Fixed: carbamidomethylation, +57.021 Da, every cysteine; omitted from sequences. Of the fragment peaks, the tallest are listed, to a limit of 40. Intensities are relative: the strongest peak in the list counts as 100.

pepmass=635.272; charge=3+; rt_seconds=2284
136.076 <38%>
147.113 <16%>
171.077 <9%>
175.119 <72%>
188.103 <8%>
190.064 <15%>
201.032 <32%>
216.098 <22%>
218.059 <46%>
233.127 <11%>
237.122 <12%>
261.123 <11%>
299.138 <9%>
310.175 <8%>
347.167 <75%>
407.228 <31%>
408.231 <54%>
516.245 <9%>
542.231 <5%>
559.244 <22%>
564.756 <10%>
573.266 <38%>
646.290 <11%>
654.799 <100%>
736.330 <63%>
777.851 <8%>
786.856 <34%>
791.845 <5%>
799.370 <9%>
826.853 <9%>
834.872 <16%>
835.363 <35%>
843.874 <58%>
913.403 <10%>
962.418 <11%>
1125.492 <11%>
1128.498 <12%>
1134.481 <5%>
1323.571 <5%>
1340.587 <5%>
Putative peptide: GCNTYYNTNTRPDGDR (99%)
Mods: only the fixed ones | Calculated monoisotopic mass: 1902.7915 Da | Explained intensity: 74% | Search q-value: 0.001 | Measured neutral mass: 1902.794 Da
Fragment annotation:
- 136.076: imm Y
- 175.119: y1
- 188.103: internal NT-CO
- 190.064: a2
- 216.098: internal NT
- 218.059: b2
- 347.167: y3
- 516.245: y9++
- 559.244: y5
- 564.756: y10-NH3++
- 573.266: y10++
- 646.290: y11-NH3++
- 654.799: y11++
- 736.330: y12++
- 777.851: y13-H2O++
- 786.856: y13++
- 799.370: y7-NH3
- 834.872: y14-H2O++
- 835.363: y14-NH3++
- 843.874: y14++
- 913.403: y8-NH3
- 1128.498: y10-NH3

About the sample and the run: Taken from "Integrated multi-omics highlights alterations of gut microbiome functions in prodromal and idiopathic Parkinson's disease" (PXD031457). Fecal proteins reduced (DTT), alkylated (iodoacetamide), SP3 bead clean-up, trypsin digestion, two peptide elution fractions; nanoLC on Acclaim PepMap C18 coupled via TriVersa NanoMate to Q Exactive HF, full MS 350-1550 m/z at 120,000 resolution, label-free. Experimental condition: organism: human gut metagenome; material: feces; clinical group: idiopathic REM sleep behaviour disorder. The sample was digested using trypsin. Measurements were performed with Q Exactive HF as the instrument.